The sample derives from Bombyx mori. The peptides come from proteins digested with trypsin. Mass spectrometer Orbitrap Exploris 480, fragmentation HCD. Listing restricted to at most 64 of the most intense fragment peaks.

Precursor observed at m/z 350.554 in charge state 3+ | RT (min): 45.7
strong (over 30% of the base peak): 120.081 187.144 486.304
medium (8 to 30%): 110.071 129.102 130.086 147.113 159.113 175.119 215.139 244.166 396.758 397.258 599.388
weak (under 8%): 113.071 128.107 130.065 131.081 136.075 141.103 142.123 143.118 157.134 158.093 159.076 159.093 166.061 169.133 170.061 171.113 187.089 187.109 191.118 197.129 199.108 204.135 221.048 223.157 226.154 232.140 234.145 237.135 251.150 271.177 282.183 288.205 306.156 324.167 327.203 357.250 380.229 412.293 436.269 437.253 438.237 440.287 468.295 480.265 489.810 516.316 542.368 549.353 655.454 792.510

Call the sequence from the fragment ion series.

Since the precursor at m/z 350.554 has charge 3+, its neutral mass is 1048.640 Da.

y series, C-terminal end first, starting from the mass of water plus a proton (19.018):
y1 147.113: +128.095 = K
y2 244.166: +97.053 = P
y3 357.250: +113.084 = L/I
y4 542.368: +185.118 = K(+57.02)
y5 655.454: +113.086 = L/I
y6 792.510: +137.056 = H
Subtracting the last y ion from MH+: 257.14 = perhaps E + K, or R + T (order unknown)

These steps get as far as [257.14 Da]HLK(+57.02)LPK, leaving the gaps open. Any L could be I.

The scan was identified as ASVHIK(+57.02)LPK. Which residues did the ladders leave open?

257.14: ASV, 257.138 by calculation
Its calculated mass is 1048.639 Da, and the precursor gives 1048.640.

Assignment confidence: 0.90
Peak annotations:
  110.071 imm H
  129.102 y1-H2O
  130.086 y1-NH3
  131.081 a2
  147.113 y1
  159.076 b2
  226.154 y2-H2O
  244.166 y2
  357.250 y3
  396.758 y6++
  489.810 y8++
  542.368 y4
  655.454 y5
  792.510 y6